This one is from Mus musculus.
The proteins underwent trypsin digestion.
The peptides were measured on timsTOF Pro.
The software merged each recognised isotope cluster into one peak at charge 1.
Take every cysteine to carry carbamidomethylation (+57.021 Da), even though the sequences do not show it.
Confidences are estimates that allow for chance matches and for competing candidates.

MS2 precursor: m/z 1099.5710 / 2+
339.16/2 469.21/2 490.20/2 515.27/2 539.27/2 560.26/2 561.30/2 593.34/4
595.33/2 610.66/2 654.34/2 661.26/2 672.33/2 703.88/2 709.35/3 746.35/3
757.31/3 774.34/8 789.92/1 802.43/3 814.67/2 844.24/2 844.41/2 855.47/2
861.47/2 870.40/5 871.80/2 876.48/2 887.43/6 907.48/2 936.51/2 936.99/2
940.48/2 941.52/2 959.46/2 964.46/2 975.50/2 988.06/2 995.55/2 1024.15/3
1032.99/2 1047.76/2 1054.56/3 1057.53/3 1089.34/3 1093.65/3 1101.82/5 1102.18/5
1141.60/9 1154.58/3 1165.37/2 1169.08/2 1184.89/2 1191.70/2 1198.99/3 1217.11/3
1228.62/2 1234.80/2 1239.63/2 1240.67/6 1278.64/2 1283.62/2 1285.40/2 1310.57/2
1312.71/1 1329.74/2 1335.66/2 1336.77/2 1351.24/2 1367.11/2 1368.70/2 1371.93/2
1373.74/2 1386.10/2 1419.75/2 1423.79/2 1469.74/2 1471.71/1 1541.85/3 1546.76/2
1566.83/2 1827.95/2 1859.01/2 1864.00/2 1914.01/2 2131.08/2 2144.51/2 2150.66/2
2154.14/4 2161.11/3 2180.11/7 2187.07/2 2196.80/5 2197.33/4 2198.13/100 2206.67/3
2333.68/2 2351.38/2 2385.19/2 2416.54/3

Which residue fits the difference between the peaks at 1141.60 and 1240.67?
The step is 99.07; valine (V) has residue mass 99.07 and matches it.

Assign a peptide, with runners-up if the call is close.
- YYYGNLIAVSNSFLAYAIR, very strong

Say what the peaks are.
b3 490.20
y5 593.34
b5 661.26
a6 746.35
b6-NH3 757.31
b6 774.34
b7-NH3 870.40
b7 887.43
y17++ 936.51
y9 1054.56
b9 1057.53
y10 1141.60
y11 1240.67
prec 2198.13

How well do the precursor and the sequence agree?
By calculation the m/z is 1099.5677, which means an error of +3.0 ppm.